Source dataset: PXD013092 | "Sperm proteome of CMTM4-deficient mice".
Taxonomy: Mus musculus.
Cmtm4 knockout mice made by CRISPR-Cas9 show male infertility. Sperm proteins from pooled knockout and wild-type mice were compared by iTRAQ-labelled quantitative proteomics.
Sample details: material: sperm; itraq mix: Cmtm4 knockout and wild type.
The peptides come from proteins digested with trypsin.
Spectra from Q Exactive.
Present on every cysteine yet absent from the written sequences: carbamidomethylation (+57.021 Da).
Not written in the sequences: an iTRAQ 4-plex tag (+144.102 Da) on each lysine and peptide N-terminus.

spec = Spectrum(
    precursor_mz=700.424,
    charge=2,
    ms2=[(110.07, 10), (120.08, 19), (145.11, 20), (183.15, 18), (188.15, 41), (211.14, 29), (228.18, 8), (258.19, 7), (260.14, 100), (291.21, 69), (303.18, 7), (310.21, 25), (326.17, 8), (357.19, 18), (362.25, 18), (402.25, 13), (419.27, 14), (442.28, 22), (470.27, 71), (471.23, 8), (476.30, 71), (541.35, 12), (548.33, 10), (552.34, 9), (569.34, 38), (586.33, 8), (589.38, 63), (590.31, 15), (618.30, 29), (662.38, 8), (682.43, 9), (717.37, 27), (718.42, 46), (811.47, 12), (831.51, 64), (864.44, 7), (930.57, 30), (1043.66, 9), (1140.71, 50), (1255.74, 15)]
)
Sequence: DPLVIELGQK, 99%
Mods: only the fixed ones | Calculated mass: 1398.8326 Da | Share of listed intensity explained: 77% | From protein: Peptidyl-prolyl cis-trans isomerase FKBP11 (Fkbp11, Q9D1M7) | Protein's organism: Mus musculus | Observed mass: 1398.833 Da
Annotation:
ion	m/z
b1	260.14
y3	476.30
b3	470.27
y1	291.21
y6	831.51
y4	589.38
y9	1140.71
y5	718.42
b4	569.34
y7	930.57
internal-PL	211.14
internal-PLV	310.21
a3	442.28
cleaved tag	145.11
internal-PL-28	183.15
b2	357.19
y2	419.27
y2-17	402.25
a4	541.35
b6	811.47
internal-PLVIE	552.34
y8	1043.66
b5	682.43